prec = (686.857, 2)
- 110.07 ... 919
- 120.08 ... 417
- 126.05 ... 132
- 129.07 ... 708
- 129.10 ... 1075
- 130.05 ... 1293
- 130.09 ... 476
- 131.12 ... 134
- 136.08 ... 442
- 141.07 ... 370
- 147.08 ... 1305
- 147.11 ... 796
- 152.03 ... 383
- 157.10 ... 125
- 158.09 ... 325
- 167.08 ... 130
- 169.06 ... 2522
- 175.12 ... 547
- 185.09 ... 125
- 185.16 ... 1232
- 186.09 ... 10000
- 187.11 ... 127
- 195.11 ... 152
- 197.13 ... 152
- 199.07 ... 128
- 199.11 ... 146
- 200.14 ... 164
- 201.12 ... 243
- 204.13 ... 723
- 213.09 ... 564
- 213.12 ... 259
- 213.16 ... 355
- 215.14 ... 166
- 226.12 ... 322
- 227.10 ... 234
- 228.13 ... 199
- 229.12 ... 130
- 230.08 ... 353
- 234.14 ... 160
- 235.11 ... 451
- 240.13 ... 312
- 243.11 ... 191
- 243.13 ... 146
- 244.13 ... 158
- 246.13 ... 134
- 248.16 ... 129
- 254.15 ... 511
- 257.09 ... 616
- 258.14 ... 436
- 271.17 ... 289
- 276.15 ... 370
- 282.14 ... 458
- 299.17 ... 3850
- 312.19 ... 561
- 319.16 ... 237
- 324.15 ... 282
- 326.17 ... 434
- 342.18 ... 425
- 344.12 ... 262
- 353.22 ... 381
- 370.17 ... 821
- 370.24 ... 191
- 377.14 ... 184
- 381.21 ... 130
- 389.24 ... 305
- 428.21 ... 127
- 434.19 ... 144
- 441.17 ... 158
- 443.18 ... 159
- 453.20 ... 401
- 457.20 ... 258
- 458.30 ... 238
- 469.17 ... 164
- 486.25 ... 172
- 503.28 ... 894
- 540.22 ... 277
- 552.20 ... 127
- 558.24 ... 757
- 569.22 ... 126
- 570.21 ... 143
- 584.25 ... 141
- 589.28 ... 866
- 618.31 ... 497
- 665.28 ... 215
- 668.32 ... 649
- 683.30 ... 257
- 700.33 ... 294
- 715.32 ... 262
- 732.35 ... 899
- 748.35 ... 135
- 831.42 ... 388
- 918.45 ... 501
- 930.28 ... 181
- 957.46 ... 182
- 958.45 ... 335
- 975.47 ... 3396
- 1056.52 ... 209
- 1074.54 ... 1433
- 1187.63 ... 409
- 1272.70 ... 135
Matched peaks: 147.11 is y1, 276.15 is y2, 389.24 is y3, 503.28 is y4, 618.31 is y5, 732.35 is y6, 831.42 is y7, 918.45 is y8, 975.47 is y9, 1074.54 is y10, 1187.63 is y11, 186.09 is b2, 299.17 is b3, 129.10 is y1-H2O, 130.09 is y1-NH3, 258.14 is y2-H2O, 486.25 is y4-NH3, 715.32 is y6-NH3, 957.46 is y9-H2O, 958.45 is y9-NH3, 169.06 is b2-NH3, 282.14 is b3-NH3, 381.21 is b4-NH3, 158.09 is a2, 271.17 is a3, 157.10 is internal VG, 185.16 is internal LV-CO, 187.11 is internal SV, 200.14 is internal NL-CO, 213.16 is internal LV, 215.14 is internal LE-CO, 226.12 is internal VGS-H2O, 228.13 is internal NL, 230.08 is internal ND, 243.13 is internal LE, 244.13 is internal VGS, 344.12 is internal NDN, 457.20 is internal NDNL
Assignment: GQLVGSVNDNLEK
Probability: 99%
Next best: none
PTMs: none
Elemental formula: C57H97N17O22
Theoretical neutral mass: 1371.6994 Da
Matched intensity: 61%
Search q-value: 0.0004
Neutral mass: 1371.699 Da

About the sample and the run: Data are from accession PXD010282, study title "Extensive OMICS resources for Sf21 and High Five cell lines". The study's record names Spodoptera frugiperda and Trichoplusia ni. Sample details: strain: Sf21; material: cells; extract: tryptic peptides, high pH reversed-phase prefractionated; method: MaxQuant Andromeda peak list, HCD FTMS. Cleavage enzyme: trypsin. The software merged each recognised isotope cluster into one peak at charge 1.